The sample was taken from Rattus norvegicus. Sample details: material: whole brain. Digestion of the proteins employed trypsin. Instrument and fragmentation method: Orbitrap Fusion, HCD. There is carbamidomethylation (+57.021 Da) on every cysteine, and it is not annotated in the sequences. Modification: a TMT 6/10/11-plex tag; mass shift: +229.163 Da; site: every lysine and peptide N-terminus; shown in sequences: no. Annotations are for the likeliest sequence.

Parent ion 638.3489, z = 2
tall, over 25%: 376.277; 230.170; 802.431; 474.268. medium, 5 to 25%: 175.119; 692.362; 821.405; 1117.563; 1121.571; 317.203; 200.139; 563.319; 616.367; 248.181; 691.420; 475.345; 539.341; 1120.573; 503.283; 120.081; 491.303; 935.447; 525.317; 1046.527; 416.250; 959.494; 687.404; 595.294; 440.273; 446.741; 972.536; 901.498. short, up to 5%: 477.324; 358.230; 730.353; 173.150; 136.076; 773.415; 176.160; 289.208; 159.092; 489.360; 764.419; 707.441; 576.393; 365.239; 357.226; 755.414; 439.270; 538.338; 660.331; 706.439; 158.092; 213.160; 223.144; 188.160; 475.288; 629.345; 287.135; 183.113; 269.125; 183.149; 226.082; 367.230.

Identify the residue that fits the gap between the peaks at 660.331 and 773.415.
The gap is 113.084, which matches leucine or isoleucine (L/I), residue mass 113.084.

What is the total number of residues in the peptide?
9 residues.

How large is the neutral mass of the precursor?
1274.683 Da = 2 × (m/z − 1.00728).

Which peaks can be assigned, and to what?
[(175.119, "y1 +R"), (474.268, "y4 +VAE"), (660.331, "y6 +AD"), (773.415, "y7 +L"), (959.494, "y8 +W"), (317.203, "b1 +S"), (503.283, "b2 +W"), (616.367, "b3 +L"), (687.404, "b4 +A"), (802.431, "b5 +D"), (901.498, "b6 +V"), (972.536, "b7 +A"), (158.092, "y1-NH3"), (287.135, "y2-NH3"), (289.208, "a1"), (475.288, "a2"), (629.345, "prec-H2O++"), (159.092, "Imm-W"), (230.170, "cleaved tag")]

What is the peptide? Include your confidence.
SWLADVAER
Chance of being right: 99%

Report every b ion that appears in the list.
b1, b2, b3, b4, b5, b6 and b7.